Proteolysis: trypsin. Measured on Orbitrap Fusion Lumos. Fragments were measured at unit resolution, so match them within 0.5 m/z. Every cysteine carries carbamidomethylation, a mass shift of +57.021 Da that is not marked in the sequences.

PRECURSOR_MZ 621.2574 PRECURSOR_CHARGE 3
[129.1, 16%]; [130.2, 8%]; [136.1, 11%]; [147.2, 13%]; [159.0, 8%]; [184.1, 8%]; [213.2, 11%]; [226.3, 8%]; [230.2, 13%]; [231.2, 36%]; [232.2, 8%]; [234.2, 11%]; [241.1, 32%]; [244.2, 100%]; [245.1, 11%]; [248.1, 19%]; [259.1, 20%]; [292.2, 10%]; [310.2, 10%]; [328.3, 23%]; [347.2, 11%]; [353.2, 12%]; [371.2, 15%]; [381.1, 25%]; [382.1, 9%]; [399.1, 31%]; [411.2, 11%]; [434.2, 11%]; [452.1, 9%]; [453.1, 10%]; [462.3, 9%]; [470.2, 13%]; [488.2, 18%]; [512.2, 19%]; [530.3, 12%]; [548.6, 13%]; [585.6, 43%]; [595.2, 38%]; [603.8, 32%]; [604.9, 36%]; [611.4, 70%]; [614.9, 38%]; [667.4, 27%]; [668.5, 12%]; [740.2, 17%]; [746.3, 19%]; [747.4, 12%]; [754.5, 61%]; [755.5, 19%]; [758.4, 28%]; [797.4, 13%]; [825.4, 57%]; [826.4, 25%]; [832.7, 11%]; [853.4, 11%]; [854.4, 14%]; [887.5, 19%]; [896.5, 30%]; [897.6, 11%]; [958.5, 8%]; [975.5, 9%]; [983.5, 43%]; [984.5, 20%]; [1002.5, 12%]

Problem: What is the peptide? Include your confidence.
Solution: EERDVEEDNEEEDPK [high]

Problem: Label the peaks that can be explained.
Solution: 244.2: y2 | 231.2: a2 | 241.1: b2-H2O | 758.4: b6 | 259.1: b2 | 887.5: b7 | 746.3: y6 | 512.2: b4-H2O | 488.2: y4 | 129.1: y1-H2O | 470.2: y4-H2O | 147.2: y1 | 1002.5: b8 | 747.4: y6+i | 530.3: b4 | 975.5: y8 | 958.5: y8-NH3 | 226.3: y2-H2O

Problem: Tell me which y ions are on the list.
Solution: y1, y2, y4, y6 and y8.

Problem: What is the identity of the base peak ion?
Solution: Ion y2 is the peak at m/z 244.2: the last 2 residues (PK), charge 1+.

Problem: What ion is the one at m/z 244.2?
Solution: m/z 244.2, ion y2, the last 2 residues (PK), charge 1+.

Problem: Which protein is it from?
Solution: Lethal(3)malignant brain tumor-like protein 3 (L3MBTL3, Q96JM7), residues 154 to 168.